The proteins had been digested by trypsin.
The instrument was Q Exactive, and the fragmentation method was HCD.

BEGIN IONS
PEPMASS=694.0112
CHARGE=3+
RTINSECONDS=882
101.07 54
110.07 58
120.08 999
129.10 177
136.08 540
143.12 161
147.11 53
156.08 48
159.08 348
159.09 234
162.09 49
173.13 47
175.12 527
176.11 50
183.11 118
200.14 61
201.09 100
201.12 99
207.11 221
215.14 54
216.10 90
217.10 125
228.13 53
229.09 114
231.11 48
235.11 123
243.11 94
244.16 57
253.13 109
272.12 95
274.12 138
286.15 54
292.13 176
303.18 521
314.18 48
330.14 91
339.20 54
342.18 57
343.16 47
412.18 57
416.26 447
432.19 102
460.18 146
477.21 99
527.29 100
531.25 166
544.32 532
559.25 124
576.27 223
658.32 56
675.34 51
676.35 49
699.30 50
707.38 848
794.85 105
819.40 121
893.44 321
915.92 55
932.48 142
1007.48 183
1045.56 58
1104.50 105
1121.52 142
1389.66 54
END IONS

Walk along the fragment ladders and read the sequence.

Charge 3+ and m/z 694.0112 put the neutral mass of the precursor at 2079.012 Da.

Start at 19.018 (water plus a proton) and follow the y series from the C-terminus:
y1 175.12: +156.10 = R
y2 303.18: +128.06 = Q
y3 416.26: +113.08 = L/I
y4 544.32: +128.06 = Q
y5 707.38: +163.06 = Y
y6 893.44: +186.06 = E(+57.02)
y7 1007.48: +114.04 = N
y8 1121.52: +114.04 = N
Gap between the last y ion and the whole peptide (MH+): 958.50 = residues not identified by this step

b-ion series, N-terminus onward, starting at 1.007 (a proton):
b2 235.11: +234.10 = possibly A + Y, or F + S, or H + P (order not shown)
b3 292.13: +57.02 = G
b5 477.21: +185.08 = possibly A + N, or G + Q (order not shown)
b6 576.27: +99.06 = V
b7 675.34: +99.07 = V

The complement of y 1121.52 lies 284.17 from b 675.34: possibly Q + R (order not shown)

So far the sequence reads [234.10]G[185.08]VV[284.17]NNE(cam)YQLQR, with masses in place of the unread parts. L is written for L/I.

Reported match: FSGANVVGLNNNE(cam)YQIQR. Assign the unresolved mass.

234.10 Da is FS, whose residues add up to 234.100.
185.08 Da is AN, whose residues add up to 185.080.
284.17 Da is GLN, whose residues add up to 284.148.
The whole peptide comes to 2079.013 Da, against 2079.012 measured.

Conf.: 0.90
Fragment annotation: 120.08 (imm. F); 707.38 (y5); 136.08 (imm. Y); 544.32 (y4); 175.12 (y1); 303.18 (y2); 416.26 (y3); 893.44 (y6); 576.27 (b6); 207.11 (a2); 1007.48 (y7); 292.13 (b3); 460.18 (b5-NH3); 1121.52 (y8); 274.12 (b3-H2O); 217.10 (b2-H2O); 559.25 (b6-NH3); 235.11 (b2); 229.09 (int(NN)); 1104.50 (y8-NH3); 527.29 (y4-NH3); 477.21 (b5); 243.11 (int(GAN)); 330.14 (int(SGAN)); 216.10 (int(SGA)); 200.14 (int(LN-CO)); 342.18 (int(LNN)); 658.32 (b7-NH3); 286.15 (y2-NH3); 101.07 (imm. Q); 228.13 (int(LN)); 675.34 (b7)